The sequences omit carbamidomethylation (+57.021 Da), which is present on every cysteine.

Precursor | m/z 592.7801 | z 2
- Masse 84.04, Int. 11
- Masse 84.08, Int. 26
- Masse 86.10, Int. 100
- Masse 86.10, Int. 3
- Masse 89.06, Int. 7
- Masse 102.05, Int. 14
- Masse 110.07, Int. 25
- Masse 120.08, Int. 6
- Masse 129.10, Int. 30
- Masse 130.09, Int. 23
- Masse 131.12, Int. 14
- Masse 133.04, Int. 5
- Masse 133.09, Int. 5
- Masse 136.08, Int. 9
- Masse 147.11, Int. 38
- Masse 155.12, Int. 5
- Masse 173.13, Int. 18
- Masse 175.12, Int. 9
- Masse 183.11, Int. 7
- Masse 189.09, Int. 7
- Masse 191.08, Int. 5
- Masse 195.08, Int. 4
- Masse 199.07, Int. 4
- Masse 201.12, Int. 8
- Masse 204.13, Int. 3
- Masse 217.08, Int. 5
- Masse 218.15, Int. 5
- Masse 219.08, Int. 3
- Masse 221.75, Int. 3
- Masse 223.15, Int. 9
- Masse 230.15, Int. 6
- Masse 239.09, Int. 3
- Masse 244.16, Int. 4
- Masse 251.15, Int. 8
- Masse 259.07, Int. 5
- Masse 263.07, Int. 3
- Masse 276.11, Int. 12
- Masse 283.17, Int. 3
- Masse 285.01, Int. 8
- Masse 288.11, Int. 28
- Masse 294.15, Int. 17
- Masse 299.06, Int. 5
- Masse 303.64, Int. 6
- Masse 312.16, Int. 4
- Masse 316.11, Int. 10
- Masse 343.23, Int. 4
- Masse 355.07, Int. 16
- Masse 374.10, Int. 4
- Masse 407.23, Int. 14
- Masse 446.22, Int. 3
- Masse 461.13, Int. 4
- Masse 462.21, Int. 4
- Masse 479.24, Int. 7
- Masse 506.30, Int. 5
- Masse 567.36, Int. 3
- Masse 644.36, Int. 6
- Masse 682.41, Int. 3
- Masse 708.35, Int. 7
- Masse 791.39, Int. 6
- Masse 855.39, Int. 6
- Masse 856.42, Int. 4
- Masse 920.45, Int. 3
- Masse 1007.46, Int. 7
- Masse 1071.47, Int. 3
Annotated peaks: imm(E-H2O) at 84.04; imm(K-NH3) at 84.08; imm(L/I) at 86.10; imm(E) at 102.05; y1-H2O+ at 129.10; y1-NH3+ at 130.09; y1+ at 147.11; a2+ at 173.13; b2-H2O+ at 183.11; b2+ at 201.12; y2-CH4SO+ at 230.15; y2+ at 294.15; b3-H2O+ at 312.16; y3-CH4SO+ at 343.23; y3+ at 407.23; y4+ at 506.30; y6-CH4SO+ at 644.36; y6+ at 708.35; y7+ at 855.39; y9+ at 1071.47
Possible identities:
#1 LSEM[Oxidation]DSVLM[Oxidation]K (secure, 99%)
Precursor mass error: -0.7 ppm; Explained intensity: 54%; Backbone bonds with an ion: 8 of 9; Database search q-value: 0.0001; Protein: GPI ethanolamine phosphate transferase 2, catalytic subunit (PIGG, Q5H8A4); Species: Homo sapiens; Neutral mass: 1183.546 Da; Residues the ladder does not order: D5-S6

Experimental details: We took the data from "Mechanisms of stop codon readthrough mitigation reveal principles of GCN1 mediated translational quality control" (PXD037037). The study covers Caenorhabditis elegans and Homo sapiens. The proteins had been digested by trypsin. The instrument was Q Exactive HF, and the fragmentation method was HCD.